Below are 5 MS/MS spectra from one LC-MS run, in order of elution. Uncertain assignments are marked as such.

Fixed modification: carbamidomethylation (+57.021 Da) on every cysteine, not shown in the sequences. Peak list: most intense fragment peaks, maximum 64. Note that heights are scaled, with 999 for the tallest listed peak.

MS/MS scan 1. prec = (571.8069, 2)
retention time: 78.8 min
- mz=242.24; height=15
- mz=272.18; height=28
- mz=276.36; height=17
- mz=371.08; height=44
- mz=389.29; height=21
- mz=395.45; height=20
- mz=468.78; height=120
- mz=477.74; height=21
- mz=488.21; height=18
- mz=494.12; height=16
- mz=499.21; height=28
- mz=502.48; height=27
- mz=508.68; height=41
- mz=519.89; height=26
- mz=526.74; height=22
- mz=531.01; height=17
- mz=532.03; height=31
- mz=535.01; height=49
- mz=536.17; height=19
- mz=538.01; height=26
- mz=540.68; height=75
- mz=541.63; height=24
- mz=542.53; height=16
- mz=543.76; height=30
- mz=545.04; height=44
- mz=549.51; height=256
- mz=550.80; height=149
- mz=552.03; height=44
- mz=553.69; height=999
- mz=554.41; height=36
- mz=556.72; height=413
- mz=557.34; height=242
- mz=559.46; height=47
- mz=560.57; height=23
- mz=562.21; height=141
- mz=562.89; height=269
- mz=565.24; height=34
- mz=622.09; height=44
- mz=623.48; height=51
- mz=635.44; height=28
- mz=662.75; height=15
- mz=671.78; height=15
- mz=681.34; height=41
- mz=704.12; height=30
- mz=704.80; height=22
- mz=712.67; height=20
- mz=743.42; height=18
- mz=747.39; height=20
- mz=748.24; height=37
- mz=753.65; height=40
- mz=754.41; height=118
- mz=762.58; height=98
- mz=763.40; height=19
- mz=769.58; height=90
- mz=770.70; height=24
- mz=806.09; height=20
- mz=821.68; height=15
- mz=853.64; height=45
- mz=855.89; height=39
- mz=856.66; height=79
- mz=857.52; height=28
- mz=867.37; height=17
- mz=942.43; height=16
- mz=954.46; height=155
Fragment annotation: y(5) 623.48 | y(6) 754.41 | y(7) 853.64 | y(8) 954.46 | b(4) 389.29 | b(6) 635.44 | y(8)-H2O^2 468.78 | b(3)-H2O 272.18 | precursor-H2O^2 562.89
Best match: STTVMDILEK[Label:13C(6)], probability 0.99

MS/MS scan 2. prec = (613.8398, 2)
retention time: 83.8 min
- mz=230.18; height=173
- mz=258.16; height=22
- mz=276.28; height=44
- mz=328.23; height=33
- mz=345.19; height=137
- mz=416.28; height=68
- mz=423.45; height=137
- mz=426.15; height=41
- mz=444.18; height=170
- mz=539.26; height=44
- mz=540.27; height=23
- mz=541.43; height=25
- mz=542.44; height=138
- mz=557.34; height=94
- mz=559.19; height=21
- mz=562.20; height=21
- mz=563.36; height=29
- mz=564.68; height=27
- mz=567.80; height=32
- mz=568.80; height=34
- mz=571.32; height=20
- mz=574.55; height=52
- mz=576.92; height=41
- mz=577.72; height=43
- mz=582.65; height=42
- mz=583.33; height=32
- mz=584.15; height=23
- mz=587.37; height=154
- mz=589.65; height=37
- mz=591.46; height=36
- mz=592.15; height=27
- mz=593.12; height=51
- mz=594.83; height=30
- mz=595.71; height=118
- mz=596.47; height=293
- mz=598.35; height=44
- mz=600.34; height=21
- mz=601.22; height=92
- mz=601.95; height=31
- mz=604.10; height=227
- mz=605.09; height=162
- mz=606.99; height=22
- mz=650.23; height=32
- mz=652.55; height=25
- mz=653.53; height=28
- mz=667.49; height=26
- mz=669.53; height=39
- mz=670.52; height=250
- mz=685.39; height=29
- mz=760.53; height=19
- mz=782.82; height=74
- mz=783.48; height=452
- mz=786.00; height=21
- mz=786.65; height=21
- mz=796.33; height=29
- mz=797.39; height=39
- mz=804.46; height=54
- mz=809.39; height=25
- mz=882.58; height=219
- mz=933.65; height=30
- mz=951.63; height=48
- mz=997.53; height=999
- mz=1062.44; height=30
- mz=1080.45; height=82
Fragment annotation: y(4) 542.44 | y(5) 670.52 | y(6) 783.48 | y(7) 882.58 | y(8) 997.53 | y(9)^2 563.36 | b(2) 230.18 | b(3) 345.19 | b(4) 444.18 | b(5) 557.34 | b(6) 685.39 | b(3)-NH3 328.23 | b(4)-H2O 426.15 | b(5)-H2O 539.26 | a(4) 416.28
Best match: TQDVIQLFEK[Label:13C(6)], probability 0.99

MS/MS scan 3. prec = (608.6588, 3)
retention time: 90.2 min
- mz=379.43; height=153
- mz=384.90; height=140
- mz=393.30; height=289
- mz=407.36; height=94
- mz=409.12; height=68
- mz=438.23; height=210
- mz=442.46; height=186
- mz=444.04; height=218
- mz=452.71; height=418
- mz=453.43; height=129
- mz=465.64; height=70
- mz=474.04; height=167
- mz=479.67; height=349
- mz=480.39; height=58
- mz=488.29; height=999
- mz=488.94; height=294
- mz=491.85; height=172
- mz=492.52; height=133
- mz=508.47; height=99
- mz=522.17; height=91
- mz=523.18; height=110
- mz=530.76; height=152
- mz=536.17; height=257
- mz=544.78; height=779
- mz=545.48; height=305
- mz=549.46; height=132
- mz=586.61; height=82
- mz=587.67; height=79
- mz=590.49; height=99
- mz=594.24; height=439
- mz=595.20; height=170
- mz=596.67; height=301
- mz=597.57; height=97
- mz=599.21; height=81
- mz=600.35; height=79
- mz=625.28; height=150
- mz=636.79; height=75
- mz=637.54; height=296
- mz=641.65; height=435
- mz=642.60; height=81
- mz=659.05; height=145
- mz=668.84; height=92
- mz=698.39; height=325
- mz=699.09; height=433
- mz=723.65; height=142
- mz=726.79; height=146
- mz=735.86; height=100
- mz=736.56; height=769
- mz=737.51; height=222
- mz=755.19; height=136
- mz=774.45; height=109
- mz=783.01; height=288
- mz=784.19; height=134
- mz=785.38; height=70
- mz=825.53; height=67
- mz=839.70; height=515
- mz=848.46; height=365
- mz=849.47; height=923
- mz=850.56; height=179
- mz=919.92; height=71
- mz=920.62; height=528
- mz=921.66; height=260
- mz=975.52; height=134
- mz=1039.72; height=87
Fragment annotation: y(3) 379.43 | y(4) 508.47 | y(5) 637.54 | y(6) 736.56 | y(7) 849.47 | y(8) 920.62 | b(7)^2 452.71 | b(8) 975.52 | b(8)^2 488.29 | b(9)^2 544.78 | b(10)^2 594.24 | b(11)^2 659.05 | y(12)^2 or b(12)^2 723.65 | y(6)+i 737.51 | y(7)+i 850.56 | y(8)+i 921.66
Best match: K[Label:13C(6)]EDDHCLAIVEELIK[Label:13C(6)], probability 0.99

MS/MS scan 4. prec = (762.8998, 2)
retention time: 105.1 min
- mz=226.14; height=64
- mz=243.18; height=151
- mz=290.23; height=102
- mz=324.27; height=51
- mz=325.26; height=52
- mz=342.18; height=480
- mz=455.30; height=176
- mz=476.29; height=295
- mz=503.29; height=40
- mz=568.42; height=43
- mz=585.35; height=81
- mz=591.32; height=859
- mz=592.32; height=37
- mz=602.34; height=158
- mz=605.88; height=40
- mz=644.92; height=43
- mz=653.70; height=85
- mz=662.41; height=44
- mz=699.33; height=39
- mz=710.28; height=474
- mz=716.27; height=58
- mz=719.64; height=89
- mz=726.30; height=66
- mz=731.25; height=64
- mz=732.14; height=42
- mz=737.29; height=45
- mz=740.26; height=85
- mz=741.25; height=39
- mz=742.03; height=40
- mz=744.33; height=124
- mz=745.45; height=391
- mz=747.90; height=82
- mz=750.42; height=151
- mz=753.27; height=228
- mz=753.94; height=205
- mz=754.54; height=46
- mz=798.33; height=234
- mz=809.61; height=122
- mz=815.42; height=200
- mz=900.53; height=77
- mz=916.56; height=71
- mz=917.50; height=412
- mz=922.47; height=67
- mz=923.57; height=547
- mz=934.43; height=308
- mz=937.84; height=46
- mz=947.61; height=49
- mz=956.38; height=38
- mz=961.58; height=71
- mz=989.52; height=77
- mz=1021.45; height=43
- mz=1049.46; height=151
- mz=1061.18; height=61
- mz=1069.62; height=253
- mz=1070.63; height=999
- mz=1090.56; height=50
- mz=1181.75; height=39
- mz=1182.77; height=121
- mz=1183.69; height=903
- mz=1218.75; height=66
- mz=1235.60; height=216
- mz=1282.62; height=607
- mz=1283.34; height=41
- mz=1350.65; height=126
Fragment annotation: y(5) 710.28 | y(6) 809.61 | y(7) 923.57 | y(8) 1070.63 | y(9) 1183.69 | y(10) 1282.62 | b(2) 243.18 | b(3) 342.18 | b(4) 455.30 | b(5) 602.34 | b(6) 716.27 | b(7) 815.42 | b(2)-NH3 226.14 | b(3)-H2O 324.27 | b(3)-NH3 325.26 | b(5)-NH3 585.35 | b(6)-NH3 699.33 | b(7)-NH3 798.33 | a(8) 900.53 | precursor-H2O^2 753.94
Best match: NQVIFNVLDWDR[Label:13C(6)], probability 0.99

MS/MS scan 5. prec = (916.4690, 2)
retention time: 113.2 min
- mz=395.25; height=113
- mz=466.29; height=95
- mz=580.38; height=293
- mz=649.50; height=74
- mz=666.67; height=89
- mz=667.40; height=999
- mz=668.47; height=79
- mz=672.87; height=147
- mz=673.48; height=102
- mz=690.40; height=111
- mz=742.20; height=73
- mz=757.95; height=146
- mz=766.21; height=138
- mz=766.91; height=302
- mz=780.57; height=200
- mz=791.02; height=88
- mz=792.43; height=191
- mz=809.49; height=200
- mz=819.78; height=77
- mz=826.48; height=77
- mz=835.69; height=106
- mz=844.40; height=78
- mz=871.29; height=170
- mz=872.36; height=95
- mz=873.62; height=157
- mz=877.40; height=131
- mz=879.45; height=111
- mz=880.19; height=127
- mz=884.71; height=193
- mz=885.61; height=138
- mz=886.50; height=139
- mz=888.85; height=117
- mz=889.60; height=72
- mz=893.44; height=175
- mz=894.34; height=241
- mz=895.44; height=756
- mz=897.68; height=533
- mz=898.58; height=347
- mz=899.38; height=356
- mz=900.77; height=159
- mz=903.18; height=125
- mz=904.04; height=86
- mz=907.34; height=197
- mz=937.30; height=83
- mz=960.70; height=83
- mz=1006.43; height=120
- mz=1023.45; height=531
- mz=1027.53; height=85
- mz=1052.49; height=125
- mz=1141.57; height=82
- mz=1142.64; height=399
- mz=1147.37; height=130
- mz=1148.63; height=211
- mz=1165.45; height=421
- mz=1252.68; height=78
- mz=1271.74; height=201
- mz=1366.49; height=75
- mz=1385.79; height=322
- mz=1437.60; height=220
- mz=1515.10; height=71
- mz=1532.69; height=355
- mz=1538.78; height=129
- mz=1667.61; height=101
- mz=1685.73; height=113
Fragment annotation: y(6) 673.48 | y(10) 1142.64 | y(11) 1271.74 | y(12) 1385.79 | y(13) 1532.69 | y(13)^2 766.91 | b(5) 690.40 | b(9)-H2O 1141.57 | precursor-H2O^2 907.34
Best match: WIFNELQDISNATFK[Label:13C(6)], probability 0.65

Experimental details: The material is from Saccharomyces cerevisiae. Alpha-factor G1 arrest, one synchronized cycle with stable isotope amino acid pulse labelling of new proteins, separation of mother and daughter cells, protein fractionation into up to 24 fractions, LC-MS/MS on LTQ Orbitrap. The peptides come from proteins digested with trypsin. Measured on LTQ Orbitrap. Expect fragment mass errors of up to 0.5 m/z.